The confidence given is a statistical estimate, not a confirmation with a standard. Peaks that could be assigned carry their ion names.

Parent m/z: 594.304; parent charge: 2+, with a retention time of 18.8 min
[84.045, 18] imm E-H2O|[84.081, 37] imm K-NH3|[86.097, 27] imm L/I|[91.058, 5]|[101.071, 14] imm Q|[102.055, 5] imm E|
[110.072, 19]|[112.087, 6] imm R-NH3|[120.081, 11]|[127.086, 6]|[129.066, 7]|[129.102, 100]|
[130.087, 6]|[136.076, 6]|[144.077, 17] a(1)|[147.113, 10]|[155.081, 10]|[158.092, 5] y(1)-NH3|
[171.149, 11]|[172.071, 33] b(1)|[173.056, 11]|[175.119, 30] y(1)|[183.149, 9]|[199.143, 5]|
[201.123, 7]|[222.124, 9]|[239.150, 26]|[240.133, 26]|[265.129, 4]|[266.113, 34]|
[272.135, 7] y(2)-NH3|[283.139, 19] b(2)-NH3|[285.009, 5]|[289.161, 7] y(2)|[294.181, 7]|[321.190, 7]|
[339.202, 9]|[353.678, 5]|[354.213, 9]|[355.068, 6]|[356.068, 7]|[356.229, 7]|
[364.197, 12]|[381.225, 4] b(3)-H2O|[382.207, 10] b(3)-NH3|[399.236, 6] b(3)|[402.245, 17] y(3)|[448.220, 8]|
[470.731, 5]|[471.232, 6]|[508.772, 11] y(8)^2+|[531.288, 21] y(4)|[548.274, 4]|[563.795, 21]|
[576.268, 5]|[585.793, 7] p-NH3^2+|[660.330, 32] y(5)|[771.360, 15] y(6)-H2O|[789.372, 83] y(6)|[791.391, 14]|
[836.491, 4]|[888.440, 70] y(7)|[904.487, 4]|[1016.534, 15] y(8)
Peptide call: (+43.01)-QKVEEELNR [confident]
Theoretical neutral mass: 1186.5942 Da
Source protein: Desmoplakin (DSP, P15924)
Organism: Homo sapiens
Neutral mass: 1186.593 Da

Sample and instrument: The material is from Homo sapiens. The sample: material: lung tissue; clinical group: lung squamous cell carcinoma tumor; method: label-free LC-MS/MS, Q Exactive, basic reversed-phase fractionation; fraction: bRPLC fraction 10. The sample was digested using trypsin. Fragmentation type: HCD.